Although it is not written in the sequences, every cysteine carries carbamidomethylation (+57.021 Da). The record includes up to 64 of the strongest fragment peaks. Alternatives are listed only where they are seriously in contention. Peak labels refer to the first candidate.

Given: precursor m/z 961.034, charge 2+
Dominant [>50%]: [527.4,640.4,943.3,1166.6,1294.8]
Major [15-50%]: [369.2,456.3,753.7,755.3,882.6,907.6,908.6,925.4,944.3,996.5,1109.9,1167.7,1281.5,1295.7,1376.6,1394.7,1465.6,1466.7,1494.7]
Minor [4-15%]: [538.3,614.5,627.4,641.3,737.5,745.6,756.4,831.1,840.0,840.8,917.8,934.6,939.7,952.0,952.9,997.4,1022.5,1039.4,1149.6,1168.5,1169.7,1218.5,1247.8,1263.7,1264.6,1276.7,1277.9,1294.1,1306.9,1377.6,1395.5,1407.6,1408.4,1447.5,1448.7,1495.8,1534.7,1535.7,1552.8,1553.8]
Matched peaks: {"369.2": "y3", "456.3": "y4", "527.4": "y5", "640.4": "y6", "753.7": "y7", "882.6": "y8", "996.5": "y9", "1166.6": "y11", "1294.8": "y12", "1407.6": "y13", "1494.7": "y14", "840.0": "y16++", "627.4": "b6", "755.3": "b7", "925.4": "b9", "1039.4": "b10", "1281.5": "b12", "1394.7": "b13", "1465.6": "b14", "1552.8": "b15", "1149.6": "y11-NH3", "1276.7": "y12-H2O", "737.5": "b7-H2O", "907.6": "b9-H2O", "908.6": "b9-NH3", "1022.5": "b10-NH3", "1263.7": "b12-H2O", "1376.6": "b13-H2O", "1448.7": "b14-NH3", "1534.7": "b15-H2O", "1535.7": "b15-NH3", "952.0": "p-H2O++", "641.3": "y6 M+1", "756.4": "b7 M+1", "997.4": "y9 M+1", "1167.7": "y11 M+1", "1264.6": "b12-H2O M+1", "1295.7": "y12 M+1", "1377.6": "b13-H2O M+1", "1395.5": "b13 M+1", "1408.4": "y13 M+1", "1466.7": "b14 M+1", "1495.8": "y14 M+1"}
Candidate: LELASLQGLNEILASSTR[Label:13C(6)]
Match confidence: 99%
Modifications: a heavy SILAC label on R18
Chemical formula: C76[13C]6H143N23O29
Matched intensity: 75%
Bond coverage: 12 of 17
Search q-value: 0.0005
Precursor neutral mass: 1920.053 Da
Stretches of unproven order: L1-E2, L3-A4, G8-L9, S16-R18

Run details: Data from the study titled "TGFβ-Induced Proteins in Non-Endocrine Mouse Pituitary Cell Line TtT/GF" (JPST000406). The origin of the sample is Mus musculus. Recorded for this sample: strain: TtT/GF; material: cultured cells; silac mix: vehicle (light) and TGFβ (heavy); fraction: fraction 3. The protease here was trypsin. The measurements were made on LTQ Orbitrap. Fragment m/z values are accurate only to about 0.5.